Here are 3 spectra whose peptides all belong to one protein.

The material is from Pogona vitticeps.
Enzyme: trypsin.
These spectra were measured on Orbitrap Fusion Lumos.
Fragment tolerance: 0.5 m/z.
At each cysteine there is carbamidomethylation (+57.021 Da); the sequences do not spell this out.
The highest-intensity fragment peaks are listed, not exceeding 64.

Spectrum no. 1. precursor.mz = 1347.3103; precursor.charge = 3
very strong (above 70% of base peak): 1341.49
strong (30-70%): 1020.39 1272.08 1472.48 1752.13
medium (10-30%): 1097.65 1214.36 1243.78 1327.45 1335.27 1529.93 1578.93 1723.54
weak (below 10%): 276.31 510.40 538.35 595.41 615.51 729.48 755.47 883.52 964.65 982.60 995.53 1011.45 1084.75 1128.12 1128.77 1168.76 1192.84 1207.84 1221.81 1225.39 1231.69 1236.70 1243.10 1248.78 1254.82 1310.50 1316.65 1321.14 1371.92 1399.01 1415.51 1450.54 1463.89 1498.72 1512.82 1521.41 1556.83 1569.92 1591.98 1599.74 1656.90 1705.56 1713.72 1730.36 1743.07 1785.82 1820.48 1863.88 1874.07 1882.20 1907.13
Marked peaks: 276.31 y2 | 510.40 a5 | 538.35 b5 | 595.41 b6 | 615.51 y5 | 729.48 y6 | 755.47 b7 | 883.52 b8 | 964.65 b9-H2O | 982.60 b9 | 995.53 y8 | 1020.39 y27(3+) or y17(2+) | 1084.75 y18(2+) | 1097.65 b10 | 1128.12 y19(2+) | 1192.84 y20(2+) | 1214.36 y32(3+) | 1243.78 y10 | 1272.08 y22(2+) or y34(3+) | 1341.49 p-H2O(3+) | 1371.92 y24(2+) | 1415.51 y25(2+) | 1472.48 y26(2+) | 1498.72 b14 | 1529.93 y27(2+) | 1556.83 y13 | 1591.98 b29(2+) | 1599.74 b15 | 1656.90 b16 | 1713.72 b31(2+) | 1723.54 y30(2+) | 1743.07 y31-H2O(2+) | 1752.13 y31(2+) | 1785.82 b17 | 1820.48 y32(2+) | 1863.88 y33(2+) | 1874.07 b34-H2O(2+) | 1907.13 y34(2+)
Peptide call: IISSHGCKVDNSSLTGESEPQTRSPEFTHENPLETR
Confidence: 99%
Other candidates: none

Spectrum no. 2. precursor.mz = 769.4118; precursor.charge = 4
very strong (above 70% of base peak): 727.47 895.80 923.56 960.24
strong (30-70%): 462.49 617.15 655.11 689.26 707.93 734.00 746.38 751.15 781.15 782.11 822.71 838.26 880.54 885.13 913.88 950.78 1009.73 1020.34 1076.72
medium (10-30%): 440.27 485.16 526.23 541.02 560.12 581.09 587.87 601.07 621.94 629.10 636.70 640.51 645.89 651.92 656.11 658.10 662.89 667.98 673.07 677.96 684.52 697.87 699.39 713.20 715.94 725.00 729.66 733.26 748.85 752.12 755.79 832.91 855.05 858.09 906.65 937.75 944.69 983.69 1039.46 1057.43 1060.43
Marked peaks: 440.27 b5 | 462.49 y8(2+) | 485.16 y4 | 713.20 b8 | 727.47 y6 | 838.26 y15(2+) | 895.80 y16(2+) | 906.65 b18(2+) | 923.56 y8 | 960.24 y17(2+) | 1009.73 y18(2+) | 1020.34 b20(2+) | 1039.46 b11-H2O | 1057.43 b11 | 1060.43 y19(2+) | 1076.72 b21(2+)
Peptide call: GVGIISEGNETVEDIAARLNIPVNQVNPR
Confidence: 99%
Other candidates: none

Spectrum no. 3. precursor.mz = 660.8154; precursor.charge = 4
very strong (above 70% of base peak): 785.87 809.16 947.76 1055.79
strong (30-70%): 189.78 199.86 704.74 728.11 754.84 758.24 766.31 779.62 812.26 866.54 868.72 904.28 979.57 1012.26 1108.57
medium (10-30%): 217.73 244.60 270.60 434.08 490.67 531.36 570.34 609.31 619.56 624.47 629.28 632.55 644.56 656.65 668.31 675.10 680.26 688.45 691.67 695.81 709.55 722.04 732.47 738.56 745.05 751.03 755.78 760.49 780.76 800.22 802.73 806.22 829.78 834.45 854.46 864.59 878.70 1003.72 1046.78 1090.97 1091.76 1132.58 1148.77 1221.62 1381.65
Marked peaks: 434.08 y7(2+) | 531.36 b6 | 619.56 y5 | 656.65 p-H2O(4+) | 691.67 y11(2+) | 728.11 y19(3+) | 766.31 y20(3+) | 779.62 y6 | 780.76 y6+i | 809.16 y22(3+) | 812.26 y13(2+) | 834.45 b9 | 866.54 y7 | 868.72 y14(2+) | 904.28 y15(2+) | 947.76 y16(2+) | 979.57 y8 | 1012.26 y17(2+) | 1046.78 y18-H2O(2+) | 1055.79 y18(2+) | 1090.97 y19(2+) | 1108.57 y9 | 1148.77 y20(2+) | 1221.62 y10 | 1381.65 y11
Peptide call: DTAGDASESALLKCIELSCGCVRK
Confidence: 99%
Other candidates: none

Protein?
Sodium/potassium-transporting ATPase subunit alpha (LOC110081459, A0ABM5F4D5).

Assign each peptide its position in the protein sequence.
IISSHGCKVDNSSLTGESEPQTRSPEFTHENPLETR (210-245), DTAGDASESALLKCIELSCGCVRK (451-474), GVGIISEGNETVEDIAARLNIPVNQVNPR (634-662).

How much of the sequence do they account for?
They cover 9% of the protein, 89 of its 1027 residues.